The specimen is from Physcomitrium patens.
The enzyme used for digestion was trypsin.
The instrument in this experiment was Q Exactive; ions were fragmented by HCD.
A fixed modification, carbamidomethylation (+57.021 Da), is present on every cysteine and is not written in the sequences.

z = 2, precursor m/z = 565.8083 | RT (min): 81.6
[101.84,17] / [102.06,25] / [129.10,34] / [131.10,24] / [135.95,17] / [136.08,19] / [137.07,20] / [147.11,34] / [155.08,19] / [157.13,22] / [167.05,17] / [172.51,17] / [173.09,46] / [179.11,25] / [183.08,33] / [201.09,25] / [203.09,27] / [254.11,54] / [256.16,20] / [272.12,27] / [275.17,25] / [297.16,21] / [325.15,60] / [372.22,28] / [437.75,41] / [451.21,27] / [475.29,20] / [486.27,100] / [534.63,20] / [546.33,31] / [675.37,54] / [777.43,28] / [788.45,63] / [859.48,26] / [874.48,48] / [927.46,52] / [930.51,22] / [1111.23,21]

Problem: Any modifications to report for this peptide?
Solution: No, nothing to report.

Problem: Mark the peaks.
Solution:
102.06,a1
129.10,y1-H2O
147.11,y1
173.09,a2
183.08,b2-H2O
201.09,b2
254.11,b3-H2O
256.16,int. AAL
272.12,b3
275.17,y2
325.15,b4-H2O
475.29,y4
675.37,y6
788.45,y7
859.48,y8
930.51,y9

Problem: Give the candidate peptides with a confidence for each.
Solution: EAAALEASLQK, confident

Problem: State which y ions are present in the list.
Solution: y1, y2, y4, y6, y7, y8 and y9.